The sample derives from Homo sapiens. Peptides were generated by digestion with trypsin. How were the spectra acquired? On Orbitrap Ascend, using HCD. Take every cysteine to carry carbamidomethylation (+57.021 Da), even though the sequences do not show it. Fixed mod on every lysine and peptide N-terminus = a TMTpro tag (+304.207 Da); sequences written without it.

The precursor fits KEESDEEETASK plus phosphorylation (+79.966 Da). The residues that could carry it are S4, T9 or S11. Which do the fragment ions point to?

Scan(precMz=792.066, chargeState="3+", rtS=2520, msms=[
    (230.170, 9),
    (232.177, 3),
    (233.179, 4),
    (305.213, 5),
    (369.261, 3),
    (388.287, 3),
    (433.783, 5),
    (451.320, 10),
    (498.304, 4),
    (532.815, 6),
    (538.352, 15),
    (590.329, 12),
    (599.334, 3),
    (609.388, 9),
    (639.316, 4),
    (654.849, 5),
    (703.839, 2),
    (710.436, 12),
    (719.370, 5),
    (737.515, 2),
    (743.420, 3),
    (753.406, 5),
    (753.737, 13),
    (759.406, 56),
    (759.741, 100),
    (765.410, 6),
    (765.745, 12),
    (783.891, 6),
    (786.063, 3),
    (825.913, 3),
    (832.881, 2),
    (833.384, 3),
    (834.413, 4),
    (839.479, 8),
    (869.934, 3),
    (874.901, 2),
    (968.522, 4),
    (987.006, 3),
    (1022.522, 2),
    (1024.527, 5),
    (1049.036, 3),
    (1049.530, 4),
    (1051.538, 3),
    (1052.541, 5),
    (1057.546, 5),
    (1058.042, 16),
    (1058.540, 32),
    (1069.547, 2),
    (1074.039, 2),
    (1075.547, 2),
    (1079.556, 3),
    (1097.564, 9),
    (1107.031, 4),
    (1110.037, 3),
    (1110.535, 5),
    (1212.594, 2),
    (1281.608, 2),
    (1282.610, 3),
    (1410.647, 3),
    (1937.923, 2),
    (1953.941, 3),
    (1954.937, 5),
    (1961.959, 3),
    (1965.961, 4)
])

Ion(s) y4 at 710.436, y5 at 839.479 and y7 at 1097.564: match for S4, no match for T9. The assignment to S4 agrees with y2 at 538.352, y3 at 609.388 and y4 at 710.436, while the assignment to S11 does not. The residue carrying it is S4: KEES[Phospho]DEEETASK.

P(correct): 99%
What each peak is: {"y1": 451.320, "y2": 538.352, "y3": 609.388, "y4": 710.436, "y5": 839.479, "y6": 968.522, "y7": 1097.564, "y8": 1212.594, "b1": 737.515, "b1++": 369.261, "b2++": 433.783, "b3++": 498.304, "b5++": 639.316, "b6++": 703.839, "b8++": 832.881, "y7-H2O": 1079.556, "y9-H3PO4": 1281.608, "y10-H3PO4": 1410.647, "b4-H3PO4++": 532.815, "b5-H3PO4++": 590.329, "b6-H3PO4++": 654.849, "b7-H3PO4++": 719.370, "b8-H3PO4++": 783.891, "b9-H3PO4++": 834.413, "b10-H3PO4++": 869.934, "p-H3PO4+++": 759.406, "p-H2O+++": 786.063, "cleaved tag": 305.213, "p-H3PO4+++ isotope": 759.741, "b8++ isotope": 833.384}